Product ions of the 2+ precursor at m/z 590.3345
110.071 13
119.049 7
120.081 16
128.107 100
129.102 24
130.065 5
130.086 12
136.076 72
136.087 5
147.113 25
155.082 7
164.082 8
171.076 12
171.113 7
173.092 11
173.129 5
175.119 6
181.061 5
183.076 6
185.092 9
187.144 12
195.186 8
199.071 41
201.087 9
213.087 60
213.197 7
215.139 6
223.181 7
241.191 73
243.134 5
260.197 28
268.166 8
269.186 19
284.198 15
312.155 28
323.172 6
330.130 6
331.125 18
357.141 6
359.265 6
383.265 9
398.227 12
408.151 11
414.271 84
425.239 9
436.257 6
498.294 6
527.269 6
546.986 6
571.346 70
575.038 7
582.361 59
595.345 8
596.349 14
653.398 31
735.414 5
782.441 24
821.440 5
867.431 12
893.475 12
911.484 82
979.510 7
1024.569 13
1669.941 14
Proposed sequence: (+42.01)-IIEEAPAPGIK, 80%
Observed mass: 1178.654 Da
Peak identities:
- 128.11: a(1)
- 414.27: y(4)
- 911.48: y(9)
- 241.19: a(2)
- 582.36: y(6)
- 653.40: y(7)
- 260.20: y(2)
- 147.11: y(1)
- 782.44: y(8)
- 129.10: y(1)-H2O
- 269.19: b(2)
- 1024.57: y(10)
- 893.48: y(9)-H2O
- 130.09: y(1)-NH3
- 398.23: b(3)
- 173.09: int(EA-CO)
- 201.09: int(EA)
- 268.17: int(PGI)
- 155.08: int(PG)
- 171.11: int(GI)
- 330.13: int(EEA)
- 215.14: int(IE-CO)
- 527.27: b(4)
- 323.17: int(PAPG)
- 436.26: int(PAPGI)
- 183.08: int(EA-H2O)
- 243.13: int(IE)

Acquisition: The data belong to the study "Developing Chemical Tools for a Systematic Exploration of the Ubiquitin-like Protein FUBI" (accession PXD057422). Taxonomy: Homo sapiens. Sample conditions: strain: HEK293T; material: cell lysate pulldown; extract: neutravidin affinity pulldown. Digestion protease: trypsin. Measurements were performed with Orbitrap Exploris 480 as the instrument. These are deconvoluted peaks, so an ion of higher charge, the precursor included, can appear at its 1+ m/z.